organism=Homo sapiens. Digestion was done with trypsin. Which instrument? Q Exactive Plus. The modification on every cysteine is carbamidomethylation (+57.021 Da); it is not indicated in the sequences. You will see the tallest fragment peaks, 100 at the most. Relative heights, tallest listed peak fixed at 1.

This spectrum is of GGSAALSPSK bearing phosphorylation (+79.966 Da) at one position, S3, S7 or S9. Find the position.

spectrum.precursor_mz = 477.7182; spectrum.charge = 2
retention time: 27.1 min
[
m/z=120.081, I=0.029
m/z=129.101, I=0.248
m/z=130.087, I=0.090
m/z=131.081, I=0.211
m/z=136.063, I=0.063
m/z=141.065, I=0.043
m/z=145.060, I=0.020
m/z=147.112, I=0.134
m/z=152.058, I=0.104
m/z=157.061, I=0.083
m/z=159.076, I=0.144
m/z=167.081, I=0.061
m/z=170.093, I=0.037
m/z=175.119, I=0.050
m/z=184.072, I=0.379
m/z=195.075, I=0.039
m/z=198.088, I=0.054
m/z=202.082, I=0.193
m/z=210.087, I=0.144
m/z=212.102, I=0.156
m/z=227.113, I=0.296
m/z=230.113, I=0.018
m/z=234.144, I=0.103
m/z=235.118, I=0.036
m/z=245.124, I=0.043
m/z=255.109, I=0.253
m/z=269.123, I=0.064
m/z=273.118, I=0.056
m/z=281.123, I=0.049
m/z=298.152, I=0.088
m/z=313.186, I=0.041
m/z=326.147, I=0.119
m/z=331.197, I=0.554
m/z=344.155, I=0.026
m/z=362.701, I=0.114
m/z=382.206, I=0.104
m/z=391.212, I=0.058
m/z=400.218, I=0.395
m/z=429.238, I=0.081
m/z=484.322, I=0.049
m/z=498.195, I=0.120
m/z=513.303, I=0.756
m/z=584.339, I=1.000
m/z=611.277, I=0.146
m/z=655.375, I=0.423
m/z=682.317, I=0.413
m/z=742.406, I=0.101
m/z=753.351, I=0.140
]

The evidence from y2 at 234.144 and y3 at 331.197 fits S7 and not S9. The modification must be on S7, not on S3, to fit b3 at 202.082, y5 at 611.277 and y6 at 682.317. The site of modification is S7; the peptide is GGSAALS[Phospho]PSK.

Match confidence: 0.99
Fragment matches:
584.34 y6-H3PO4
513.30 y5-H3PO4
331.20 y3
655.38 y7-H3PO4
682.32 y6
400.22 y4-H3PO4
184.07 b3-H2O
255.11 b4-H2O
129.10 y1-H2O
131.08 internal SA-CO
202.08 b3
212.10 internal SAA-H2O
611.28 y5
159.08 internal SA
753.35 y7
147.11 y1
498.20 y4
326.15 b5-H2O
234.14 y2
742.41 y8-H3PO4
130.09 y1-NH3
273.12 b4
245.12 a4
141.07 internal SA-H2O
313.19 y3-H2O
344.16 b5
145.06 internal GS
230.11 internal SAA